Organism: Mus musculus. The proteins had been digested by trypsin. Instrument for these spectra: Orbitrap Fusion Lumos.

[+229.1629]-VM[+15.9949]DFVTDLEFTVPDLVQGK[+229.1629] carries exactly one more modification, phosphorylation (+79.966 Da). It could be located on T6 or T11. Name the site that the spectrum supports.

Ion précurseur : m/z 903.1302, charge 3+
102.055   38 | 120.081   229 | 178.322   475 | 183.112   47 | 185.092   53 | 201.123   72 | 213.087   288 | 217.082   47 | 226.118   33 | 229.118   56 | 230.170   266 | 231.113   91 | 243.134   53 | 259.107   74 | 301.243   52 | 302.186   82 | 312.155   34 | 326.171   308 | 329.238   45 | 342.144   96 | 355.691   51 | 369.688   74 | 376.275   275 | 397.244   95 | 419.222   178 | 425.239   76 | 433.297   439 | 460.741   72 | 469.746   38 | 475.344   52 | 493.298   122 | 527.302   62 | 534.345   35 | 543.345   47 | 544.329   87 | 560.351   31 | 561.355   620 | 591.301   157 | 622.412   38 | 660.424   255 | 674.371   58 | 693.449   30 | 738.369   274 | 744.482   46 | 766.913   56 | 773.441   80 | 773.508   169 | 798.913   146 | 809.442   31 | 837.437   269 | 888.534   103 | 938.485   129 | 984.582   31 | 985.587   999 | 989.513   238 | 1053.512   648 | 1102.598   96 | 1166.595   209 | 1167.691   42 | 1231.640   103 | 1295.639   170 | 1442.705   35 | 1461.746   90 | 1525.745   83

The peptide is [+229.1629]-VM[+15.9949]DFVTDLEFT[+79.9663]VPDLVQGK[+229.1629]; the site is T11. A modification at T11 accounts for b7 at 1053.512, b8 at 1166.595 and b9 at 1295.639, whereas one at T6 does not.

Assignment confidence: 0.99
Peak assignments: 985.587 is y7 | 1053.512 is b7 | 561.355 is y3 | 433.297 is y2 | 326.171 is internal PDL | 213.087 is internal PD | 376.275 is y1 | 738.369 is b4 | 837.437 is b5 | 230.170 is whole tag | 660.424 is y4 | 989.513 is b7-CH4SO | 120.081 is F immonium | 1166.595 is b8 | 1295.639 is b9 | 773.508 is y5 | 591.301 is b3 | 938.485 is b6 | 493.298 is y7++ | 1231.640 is b9-CH4SO | 888.534 is y6 | 1102.598 is b8-CH4SO | 544.329 is y3-NH3 | 1525.745 is b11-H3PO4 | 773.441 is b5-CH4SO | 425.239 is internal VPDL | 201.123 is internal VT | 527.302 is b3-CH4SO | 674.371 is b4-CH4SO | 229.118 is internal DL | 185.092 is internal PD-CO | 243.134 is internal LE | 301.243 is a1 | 543.345 is y3-H2O | 183.112 is internal VT-H2O | 217.082 is internal TD | 329.238 is b1 | 1167.691 is y9-H3PO4 | 102.055 is E immonium | 1442.705 is b10 | 312.155 is internal VPD | 809.442 is a5